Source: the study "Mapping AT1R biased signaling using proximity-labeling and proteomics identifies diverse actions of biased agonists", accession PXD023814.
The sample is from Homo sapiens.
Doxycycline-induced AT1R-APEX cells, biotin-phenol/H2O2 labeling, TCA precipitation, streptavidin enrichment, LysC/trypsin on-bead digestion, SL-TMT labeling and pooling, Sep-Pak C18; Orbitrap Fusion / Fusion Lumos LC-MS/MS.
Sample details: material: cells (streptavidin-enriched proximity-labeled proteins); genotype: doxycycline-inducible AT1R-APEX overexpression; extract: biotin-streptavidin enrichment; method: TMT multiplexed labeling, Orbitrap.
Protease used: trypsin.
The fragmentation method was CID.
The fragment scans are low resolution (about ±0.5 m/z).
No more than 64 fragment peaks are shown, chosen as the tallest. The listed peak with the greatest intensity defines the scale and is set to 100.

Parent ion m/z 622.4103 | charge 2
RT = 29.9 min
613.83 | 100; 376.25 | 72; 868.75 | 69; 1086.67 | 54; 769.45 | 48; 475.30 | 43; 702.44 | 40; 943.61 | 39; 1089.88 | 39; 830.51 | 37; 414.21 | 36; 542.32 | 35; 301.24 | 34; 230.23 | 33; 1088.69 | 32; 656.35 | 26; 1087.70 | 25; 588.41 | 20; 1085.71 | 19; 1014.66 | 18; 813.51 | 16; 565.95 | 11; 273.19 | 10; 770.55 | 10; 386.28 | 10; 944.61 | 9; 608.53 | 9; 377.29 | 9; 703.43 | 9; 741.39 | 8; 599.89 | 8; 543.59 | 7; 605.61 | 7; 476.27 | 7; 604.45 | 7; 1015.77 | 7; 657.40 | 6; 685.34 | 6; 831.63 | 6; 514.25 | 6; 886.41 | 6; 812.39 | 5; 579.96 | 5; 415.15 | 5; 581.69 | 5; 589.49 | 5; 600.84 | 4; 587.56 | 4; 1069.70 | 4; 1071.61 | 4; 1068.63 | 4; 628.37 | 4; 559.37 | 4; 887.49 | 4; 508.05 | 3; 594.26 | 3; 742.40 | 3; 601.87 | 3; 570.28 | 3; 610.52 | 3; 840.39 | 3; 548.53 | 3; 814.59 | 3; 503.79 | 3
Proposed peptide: (tmt)-ALQNLVK(tmt) - high, 99%
Modifications: a TMT 6/10/11-plex tag on the N-terminus and a TMT 6/10/11-plex tag on K7
Error: -0.4 ppm
Intensity explained: 51%
Bonds covered: 6 of 6
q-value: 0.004
From protein: Importin subunit beta-1 (KPNB1, Q14974)
Organism: Homo sapiens
Cleavage: one end was not made by the enzyme
Residues whose order the peaks leave open: none
Peak labels: 376.25 = y1 +K(tmt), 475.30 = y2 +V, 588.41 = y3 +L, 702.44 = y4 +N, 830.51 = y5 +Q, 943.61 = y6 +L, 301.24 = b1 +(tmt)-A, 414.21 = b2 +L, 542.32 = b3 +Q, 656.35 = b4 +N, 769.45 = b5 +L, 685.34 = y4-NH3, 813.51 = y5-NH3, 273.19 = a1, 386.28 = a2, 514.25 = a3, 628.37 = a4, 377.29 = y1 iso1, 415.15 = b2 iso1, 476.27 = y2 iso1, 589.49 = y3 iso1, 657.40 = b4 iso1, 703.43 = y4 iso1, 770.55 = b5 iso1, 814.59 = y5-NH3 iso1, 831.63 = y5 iso1, 944.61 = y6 iso1